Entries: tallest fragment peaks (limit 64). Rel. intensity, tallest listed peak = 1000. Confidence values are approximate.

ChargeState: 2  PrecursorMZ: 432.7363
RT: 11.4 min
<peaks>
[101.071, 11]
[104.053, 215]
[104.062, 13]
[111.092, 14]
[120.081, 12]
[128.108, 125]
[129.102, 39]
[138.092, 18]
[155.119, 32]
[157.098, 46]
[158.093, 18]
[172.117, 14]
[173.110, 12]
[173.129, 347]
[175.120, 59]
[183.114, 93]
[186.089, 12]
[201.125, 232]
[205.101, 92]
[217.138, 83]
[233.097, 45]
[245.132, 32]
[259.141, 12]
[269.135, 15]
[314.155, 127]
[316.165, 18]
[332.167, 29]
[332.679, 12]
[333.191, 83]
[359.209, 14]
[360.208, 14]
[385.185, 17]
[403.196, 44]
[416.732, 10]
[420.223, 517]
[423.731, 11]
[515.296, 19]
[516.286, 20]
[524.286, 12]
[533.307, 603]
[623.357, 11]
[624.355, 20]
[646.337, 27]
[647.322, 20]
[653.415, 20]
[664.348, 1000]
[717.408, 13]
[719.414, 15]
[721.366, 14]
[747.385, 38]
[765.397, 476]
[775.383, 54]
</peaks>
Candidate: VTMLSGTR
Assignment confidence: almost certain, 99%
Mods: none; Formula: C35H65N11O12S; Bond coverage: 6 of 7; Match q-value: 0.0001; Protein match: Heavy-metal chelation domain protein (DEACI_4112, A0A8S0WAA8); Protein positions: 214-221; Organism: Acididesulfobacillus acetoxydans
Annotated peaks:
m/z 104.05: imm. M
m/z 158.09: y1-17
m/z 173.13: a2
m/z 175.12: y1
m/z 183.11: b2-18
m/z 201.13: b2
m/z 205.10: int. TM-28
m/z 217.14: int. ML-28
m/z 233.10: int. TM
m/z 245.13: int. ML
m/z 259.14: y2-17
m/z 314.16: b3-18
m/z 316.17: y3-17
m/z 332.17: b3
m/z 332.68: y6^2+
m/z 333.19: y3
m/z 403.20: y4-17
m/z 420.22: y4
m/z 423.73: precursor-18^2+
m/z 515.30: y5-18
m/z 516.29: y5-17
m/z 533.31: y5
m/z 646.34: y6-18
m/z 647.32: y6-17
m/z 664.35: y6
m/z 747.39: y7-18
m/z 765.40: y7

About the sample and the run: The sample under study is from Acididesulfobacillus acetoxydans. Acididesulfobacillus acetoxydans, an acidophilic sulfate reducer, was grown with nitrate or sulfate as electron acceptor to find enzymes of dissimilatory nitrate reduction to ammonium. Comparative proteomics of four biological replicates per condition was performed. The sample: strain: DSM 29876; material: cells; medium: anoxic basal medium with glycerol and yeast extract; time: mid-exponential phase; treatment: sulfate as electron acceptor (20 mM sulfate). Protease: trypsin. Mass spectrometer: Orbitrap Exploris 480. Fragmentation method: HCD.